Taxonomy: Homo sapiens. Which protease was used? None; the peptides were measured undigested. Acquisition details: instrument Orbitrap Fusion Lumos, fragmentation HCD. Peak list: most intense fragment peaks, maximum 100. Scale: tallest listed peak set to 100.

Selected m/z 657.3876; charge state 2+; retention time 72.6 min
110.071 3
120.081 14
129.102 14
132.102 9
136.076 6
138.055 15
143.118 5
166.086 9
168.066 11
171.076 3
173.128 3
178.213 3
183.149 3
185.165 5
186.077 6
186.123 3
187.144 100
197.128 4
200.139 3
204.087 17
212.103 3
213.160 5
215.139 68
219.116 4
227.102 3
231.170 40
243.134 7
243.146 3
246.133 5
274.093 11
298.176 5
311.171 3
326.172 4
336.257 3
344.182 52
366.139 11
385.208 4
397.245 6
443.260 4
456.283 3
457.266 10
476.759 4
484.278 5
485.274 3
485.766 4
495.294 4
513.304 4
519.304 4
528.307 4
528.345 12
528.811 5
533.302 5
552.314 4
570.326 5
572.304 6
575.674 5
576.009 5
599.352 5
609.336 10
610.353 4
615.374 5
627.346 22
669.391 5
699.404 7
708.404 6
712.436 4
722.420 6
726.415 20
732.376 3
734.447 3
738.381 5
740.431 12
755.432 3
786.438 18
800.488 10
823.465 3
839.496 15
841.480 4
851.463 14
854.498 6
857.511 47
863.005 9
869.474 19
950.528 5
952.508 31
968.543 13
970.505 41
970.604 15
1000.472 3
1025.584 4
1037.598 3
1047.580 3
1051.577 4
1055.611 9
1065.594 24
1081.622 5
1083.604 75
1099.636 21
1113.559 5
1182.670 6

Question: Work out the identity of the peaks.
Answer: y1 = 132.102 | y2 = 231.170 | y5 = 528.345 | y6 = 615.374 | y8 = 800.488 | y9 = 857.511 | y11 = 1099.636 | b2 = 215.139 | b3 = 344.182 | b4 = 457.266 | b7 = 699.404 | b8 = 786.438 | b10^2 = 485.766 | b11 = 1083.604 | b12 = 1182.670 | y2-18 = 213.160 | y9-18 = 839.496 | y11-18 = 1081.622 | b2-18 = 197.128 | b3-18 = 326.172 | b8-17^2 = 385.208 | b10-18 = 952.508 | b10-18^2 = 476.759 | b11-18 = 1065.594 | b11-18^2 = 533.302 | a2 = 187.144 | a11 = 1055.611 | internal-GK = 186.123 | internal-LE = 243.134 | internal-GGK = 243.146 | internal-PSI = 298.176 | internal-PSIV = 397.245

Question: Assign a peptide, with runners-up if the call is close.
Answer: TLELGGKSPSIVL 0.99

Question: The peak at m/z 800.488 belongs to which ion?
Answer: m/z 800.488, ion y8, the last 8 residues (GKSPSIVL), charge 1+.

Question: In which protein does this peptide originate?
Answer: Aldehyde dehydrogenase X, mitochondrial (ALDH1B1, P30837), residues 283 to 295.